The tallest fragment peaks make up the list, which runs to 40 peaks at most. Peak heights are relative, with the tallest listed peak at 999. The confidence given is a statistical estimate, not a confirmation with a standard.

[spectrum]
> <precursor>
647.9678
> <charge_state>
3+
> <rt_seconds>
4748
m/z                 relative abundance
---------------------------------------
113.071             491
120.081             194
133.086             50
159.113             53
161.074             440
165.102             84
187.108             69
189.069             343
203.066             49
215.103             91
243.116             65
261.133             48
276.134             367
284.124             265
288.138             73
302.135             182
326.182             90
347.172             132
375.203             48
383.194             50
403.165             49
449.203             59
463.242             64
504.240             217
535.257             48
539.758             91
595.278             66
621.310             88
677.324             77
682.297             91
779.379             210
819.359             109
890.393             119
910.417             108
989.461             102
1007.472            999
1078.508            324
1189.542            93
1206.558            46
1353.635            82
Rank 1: GMVDSVFQAPMGTGTHHAV, probability 99%
Modifications: none; Chemical formula: C83H128N24O26S2; Theoretical neutral mass: 1940.8873 Da; Precursor error: -2.9 ppm; Matched intensity: 81%; Bonds covered: 12 of 18; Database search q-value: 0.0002; Precursor neutral mass: 1940.882 Da; Specificity: one end was not made by the enzyme; Order taken from the database: G1-M2, S5-V6, G12-T13, G14-T15, H17-V19
Peak annotations:
120.081 immonium F
159.113 SV-CO internal
161.074 a2
187.108 SV internal
189.069 b2
203.066 DS internal
215.103 VD internal
276.134 FQ internal
284.124 VDS-H2O internal
288.138 b3
302.135 VDS internal
326.182 y3
347.172 FQA internal
375.203 VFQ internal
403.165 b4
449.203 DSVF internal
463.242 y4
504.240 y10^2
539.758 y11^2
595.278 y12-NH3^2
621.310 y6
677.324 y13^2
779.379 y8
910.417 y9
989.461 y10-H2O
1007.472 y10
1078.508 y11
1189.542 y12-NH3
1206.558 y12
1353.635 y13

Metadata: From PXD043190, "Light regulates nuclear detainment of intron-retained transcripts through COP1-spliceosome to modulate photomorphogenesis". The sample derives from Arabidopsis thaliana. Sample conditions: genotype: DCS2 overexpression (YFP tag); treatment: immunoprecipitation bait DCS2 (YFP tag). Peptides were generated by digestion with trypsin. Spectra were recorded on Orbitrap Fusion using HCD fragmentation.